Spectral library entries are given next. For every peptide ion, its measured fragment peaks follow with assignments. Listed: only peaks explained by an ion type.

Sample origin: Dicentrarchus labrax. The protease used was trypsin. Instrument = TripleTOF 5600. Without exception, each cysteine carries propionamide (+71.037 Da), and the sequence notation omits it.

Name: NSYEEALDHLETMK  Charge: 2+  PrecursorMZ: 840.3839
```
1679.767/1000 "precursor"
1186.579/264 "y10"
758.372/233 "y6"
1315.609/201 "y11"
873.417/198 "y7"
1057.536/187 "y9"
365.142/153 "b3"
986.502/110 "y8"
490.232/106 "y4-H2O"
1168.548/101 "y10-H2O"
508.251/100 "y4"
1301.562/100 "b11"
494.191/64 "b4"
278.157/63 "y2"
437.215/63 "y7^2+"
136.074/58 "Imm-Y"
621.325/58 "y5"
```
How sure: 99%

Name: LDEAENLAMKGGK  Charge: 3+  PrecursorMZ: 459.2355
```
631.814/1000 "y12^2+"
574.294/650 "y11^2+"
591.335/250 "y6"
389.248/150 "y4"
465.249/150 "y9-H2O^2+"
768.327/150 "b7-NH3"
672.279/100 "b6"
704.424/100 "y7"
947.492/100 "y9"
1018.543/100 "y10"
1115.533/50 "b10"
```
How sure: 99%

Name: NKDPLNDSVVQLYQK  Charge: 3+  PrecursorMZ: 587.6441
```
778.446/1000 "y6"
679.368/469 "y5"
884.407/207 "b8"
866.410/206 "b8-H2O"
440.216/182 "internal DPLN"
551.324/177 "y4"
877.507/156 "y7"
226.122/148 "b2-NH3"
275.171/148 "y2"
433.711/147 "b8-H2O^2+"
438.231/147 "y3"
541.785/118 "b10^2+"
147.113/117 "y1"
341.218/89 "internal VQL"
399.200/89 "b7^2+"
653.842/89 "y11^2+"
662.358/89 "b12^2+"
807.924/89 "b14^2+"
243.141/88 "b2"
389.732/88 "y6^2+"
682.340/72 "b6"
1193.608/64 "y10"
358.179/59 "b3"
1079.556/59 "y9"
1082.536/59 "b10"
1210.615/30 "b11"
```
How sure: 99%

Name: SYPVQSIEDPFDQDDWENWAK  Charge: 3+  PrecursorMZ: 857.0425
```
948.410/1000 "y7"
1063.445/990 "y8"
360.159/945 "internal DPF"
833.395/801 "y6"
1550.654/801 "y12"
1306.539/798 "y10"
1019.476/754 "b9"
348.161/653 "b3"
518.277/565 "y4"
647.320/565 "y5"
1191.488/521 "y9"
251.102/504 "b2"
654.345/448 "internal PVQSIE"
575.283/424 "b5"
757.400/383 "b7-H2O"
662.320/307 "b6"
197.128/283 "internal PV"
603.243/283 "internal PFDQD"
775.414/283 "b7"
218.152/271 "y2"
387.204/236 "y3-NH3"
404.226/236 "y3"
1289.527/208 "y10-NH3"
120.081/188 "Imm-F"
1001.447/188 "b9-H2O"
1288.544/149 "y10-H2O"
1263.568/144 "b11"
1151.506/141 "y19-NH3^2+"
1173.519/141 "y9-H2O"
1246.585/141 "b11-NH3"
1453.590/141 "y11"
```
How sure: 99%